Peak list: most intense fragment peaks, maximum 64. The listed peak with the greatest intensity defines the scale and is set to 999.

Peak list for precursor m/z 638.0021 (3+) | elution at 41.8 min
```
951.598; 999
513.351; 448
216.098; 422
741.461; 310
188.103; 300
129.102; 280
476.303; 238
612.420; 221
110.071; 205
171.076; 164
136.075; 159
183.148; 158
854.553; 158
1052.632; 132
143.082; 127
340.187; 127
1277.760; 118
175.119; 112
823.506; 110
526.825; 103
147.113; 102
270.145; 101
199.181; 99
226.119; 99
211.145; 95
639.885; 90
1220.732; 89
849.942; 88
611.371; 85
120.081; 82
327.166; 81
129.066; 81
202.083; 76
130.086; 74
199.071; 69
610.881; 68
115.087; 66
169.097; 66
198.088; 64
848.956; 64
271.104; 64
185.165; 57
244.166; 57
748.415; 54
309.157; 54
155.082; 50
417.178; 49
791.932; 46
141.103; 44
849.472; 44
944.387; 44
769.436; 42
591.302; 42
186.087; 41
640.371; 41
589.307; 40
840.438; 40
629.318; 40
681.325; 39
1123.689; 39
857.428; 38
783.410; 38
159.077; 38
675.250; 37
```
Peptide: NTNSSMGPATPLEVPLRK - 99%
Modified residues: none | Molecular formula: C81H138N24O27S | Precursor error: -2.1 ppm | Cleavages seen: 13 of 17 | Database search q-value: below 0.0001 | Protein match: Tudor and KH domain-containing protein (Tdrkh, Q80VL1) | Protein positions: 239-256
Assignments: 129.102 -> y1-H2O, 130.086 -> y1-NH3, 141.103 -> internal PA-CO, 147.113 -> y1, 155.082 -> internal GP, 169.097 -> internal PA, 183.148 -> internal PL-CO, 188.103 -> a2, 198.088 -> b2-H2O, 199.071 -> b2-NH3, 202.083 -> internal NS, 211.145 -> internal PL, 216.098 -> b2, 226.119 -> internal GPA, 270.145 -> internal PAT, 327.166 -> internal GPAT, 340.187 -> internal PLE, 417.178 -> b4, 476.303 -> y8++, 513.351 -> y4, 526.825 -> y9++, 610.881 -> y11++, 612.420 -> y5, 675.250 -> b7-NH3, 741.461 -> y6, 748.415 -> y14++, 783.410 -> y15-NH3++, 791.932 -> y15++, 840.438 -> y16-NH3++, 848.956 -> y16++, 854.553 -> y7, 944.387 -> b10-NH3, 951.598 -> y8, 1052.632 -> y9, 1123.689 -> y10, 1220.732 -> y11, 1277.760 -> y12

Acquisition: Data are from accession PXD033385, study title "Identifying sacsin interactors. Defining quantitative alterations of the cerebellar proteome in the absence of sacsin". Organisms in this study: Homo sapiens and Mus musculus. Conditions of this sample: strain: C57BL/6; material: cerebellum; genotype: wild type; extract: whole tissue lysate (8 M urea); method: Orbitrap Exploris 480. Proteolysis: trypsin. Tandem mass spectra were obtained by HCD.